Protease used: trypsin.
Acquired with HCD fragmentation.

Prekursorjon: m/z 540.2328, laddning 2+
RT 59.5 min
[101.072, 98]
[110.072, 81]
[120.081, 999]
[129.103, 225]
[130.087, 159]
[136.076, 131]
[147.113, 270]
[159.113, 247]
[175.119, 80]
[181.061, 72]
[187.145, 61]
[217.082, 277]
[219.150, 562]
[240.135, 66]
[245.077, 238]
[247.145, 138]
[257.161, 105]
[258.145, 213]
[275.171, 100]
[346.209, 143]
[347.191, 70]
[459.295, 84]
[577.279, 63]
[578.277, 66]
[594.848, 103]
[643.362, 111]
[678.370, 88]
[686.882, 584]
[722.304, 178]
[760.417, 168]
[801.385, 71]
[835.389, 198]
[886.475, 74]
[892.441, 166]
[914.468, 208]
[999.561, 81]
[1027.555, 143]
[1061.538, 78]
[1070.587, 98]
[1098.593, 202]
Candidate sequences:
  DELDEMAEK (highly likely)
Calculated mass: 1078.4489 Da; Bonds covered: 4 of 8; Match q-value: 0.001
Fragment matches:
129.10,y_1-18
130.09,y_1-17
147.11,y_1
217.08,a_2
245.08,b_2
258.15,y_2-18
347.19,y_3
722.30,y_6
835.39,y_7